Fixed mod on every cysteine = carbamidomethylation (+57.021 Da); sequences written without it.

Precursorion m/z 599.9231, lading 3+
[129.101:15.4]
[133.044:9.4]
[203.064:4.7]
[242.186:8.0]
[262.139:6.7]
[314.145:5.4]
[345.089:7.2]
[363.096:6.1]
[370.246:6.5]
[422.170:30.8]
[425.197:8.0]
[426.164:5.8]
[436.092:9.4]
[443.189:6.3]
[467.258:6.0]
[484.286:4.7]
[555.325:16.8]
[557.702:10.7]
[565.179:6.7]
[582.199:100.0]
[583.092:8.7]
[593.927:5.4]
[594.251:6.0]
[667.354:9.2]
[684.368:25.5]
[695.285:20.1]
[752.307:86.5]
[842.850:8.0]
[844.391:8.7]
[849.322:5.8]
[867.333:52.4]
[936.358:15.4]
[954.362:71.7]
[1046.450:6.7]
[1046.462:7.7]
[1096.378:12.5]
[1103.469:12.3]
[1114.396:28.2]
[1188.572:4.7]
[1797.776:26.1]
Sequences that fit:
1. LKQNAECSDGLCCDK 99%
Modifications: only the fixed ones
Theoretical neutral mass: 1796.7492 Da
Error: -0.9 ppm
Explained intensity: 89%
Cleavages seen: 13 of 14
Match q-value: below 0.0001
Measured neutral mass: 1796.747 Da
Matched peaks:
  129.101 y1-H2O
  133.044 immonium C(cam)
  242.186 b2
  262.139 y2
  314.145 internal QNA
  345.089 internal CSD-H2O
  363.096 internal CSD
  370.246 b3
  422.170 y3
  436.092 internal CCD
  443.189 internal QNAE
  467.258 b4-NH3
  484.286 b4
  555.325 b5
  557.702 y9^2
  565.179 y4-NH3
  582.199 y4
  593.927 p-H2O^3
  594.251 p-NH3^3
  684.368 b6
  695.285 y5
  752.307 y6
  842.850 y14^2
  844.391 b7
  849.322 y7-H2O
  867.333 y7
  936.358 y8-H2O
  954.362 y8
  1046.462 b9
  1096.378 y9-H2O
  1103.469 b10
  1114.396 y9

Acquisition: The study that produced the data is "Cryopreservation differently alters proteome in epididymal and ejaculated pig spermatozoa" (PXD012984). Species sampled: Sus scrofa domesticus. Conditions of this sample: material: spermatozoa. The peptides result from digestion with trypsin. Instrument for these spectra: TripleTOF 5600.